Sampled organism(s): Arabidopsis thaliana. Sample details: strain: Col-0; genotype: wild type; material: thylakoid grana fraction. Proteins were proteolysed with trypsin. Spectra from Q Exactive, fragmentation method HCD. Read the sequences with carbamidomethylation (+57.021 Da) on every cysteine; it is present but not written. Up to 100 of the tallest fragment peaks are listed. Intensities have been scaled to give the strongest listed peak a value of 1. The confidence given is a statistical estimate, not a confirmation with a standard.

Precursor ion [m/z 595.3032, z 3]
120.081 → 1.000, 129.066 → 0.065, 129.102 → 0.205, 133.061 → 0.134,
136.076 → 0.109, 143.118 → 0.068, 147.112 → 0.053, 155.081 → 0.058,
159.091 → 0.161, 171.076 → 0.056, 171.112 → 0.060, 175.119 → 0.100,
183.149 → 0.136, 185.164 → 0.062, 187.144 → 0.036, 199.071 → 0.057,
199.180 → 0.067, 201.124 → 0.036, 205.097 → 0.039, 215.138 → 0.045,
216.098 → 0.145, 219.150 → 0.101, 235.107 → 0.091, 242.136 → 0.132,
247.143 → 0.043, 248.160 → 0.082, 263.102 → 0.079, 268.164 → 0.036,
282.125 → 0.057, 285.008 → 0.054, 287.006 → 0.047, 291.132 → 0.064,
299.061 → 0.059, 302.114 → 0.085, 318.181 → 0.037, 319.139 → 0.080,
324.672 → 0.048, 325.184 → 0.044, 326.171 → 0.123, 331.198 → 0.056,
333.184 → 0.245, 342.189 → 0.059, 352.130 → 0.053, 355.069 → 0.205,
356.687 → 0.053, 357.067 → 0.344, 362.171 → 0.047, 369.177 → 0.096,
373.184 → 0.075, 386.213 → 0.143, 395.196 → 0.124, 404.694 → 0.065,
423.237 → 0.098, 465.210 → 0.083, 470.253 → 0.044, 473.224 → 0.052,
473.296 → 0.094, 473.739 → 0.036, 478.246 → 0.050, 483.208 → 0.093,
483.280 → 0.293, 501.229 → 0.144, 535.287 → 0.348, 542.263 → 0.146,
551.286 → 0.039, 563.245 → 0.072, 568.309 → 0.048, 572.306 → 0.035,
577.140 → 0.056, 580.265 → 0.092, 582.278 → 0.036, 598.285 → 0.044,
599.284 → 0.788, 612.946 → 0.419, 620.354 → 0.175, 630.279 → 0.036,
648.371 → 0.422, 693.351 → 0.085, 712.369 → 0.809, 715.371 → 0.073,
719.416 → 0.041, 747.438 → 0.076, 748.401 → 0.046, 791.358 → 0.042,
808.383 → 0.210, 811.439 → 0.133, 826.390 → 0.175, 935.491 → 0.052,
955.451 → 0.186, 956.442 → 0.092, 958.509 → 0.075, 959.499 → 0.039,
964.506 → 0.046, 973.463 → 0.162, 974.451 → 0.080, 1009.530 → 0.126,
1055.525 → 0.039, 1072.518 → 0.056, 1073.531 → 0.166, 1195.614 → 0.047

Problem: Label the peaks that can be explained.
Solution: 147.112 is y1 +K | 248.160 is y2 +T | 395.196 is y3 +M(ox) | 542.263 is y4 +F | 599.284 is y5 +G | 712.369 is y6 +L | 356.687 is y6(2+) | 811.439 is y7 +V | 958.509 is y8 +F | 1073.531 is y9 +D | 501.229 is b4 | 598.285 is b5 +P | 826.390 is b7 +ID | 973.463 is b8 +F | 1072.518 is b9 +V | 129.102 is y1-18 | 331.198 is y3-64 | 535.287 is y5-64 | 648.371 is y6-64 | 747.438 is y7-64 | 1009.530 is y9-64 | 369.177 is b3-18 | 580.265 is b5-18 | 291.132 is b5-17(2+) | 693.351 is b6-18 | 808.383 is b7-18 | 404.694 is b7-18(2+) | 955.451 is b8-18 | 956.442 is b8-17 | 143.118 is int. LG-28 | 171.112 is int. LG | 205.097 is int. GF | 219.150 is int. FV-28 | 235.107 is int. DF-28 | 247.143 is int. FV | 263.102 is int. DF | 318.181 is int. LGF | 325.184 is int. NPI | 326.171 is int. PID | 352.130 is int. GFM(ox) | 362.171 is int. DFV | 572.306 is int. PIDFV | 120.081 is immonium F

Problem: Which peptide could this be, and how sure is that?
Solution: EEKNPIDFVLGFM(ox)TK (near certain)

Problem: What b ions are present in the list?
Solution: b4, b5, b7, b8 and b9.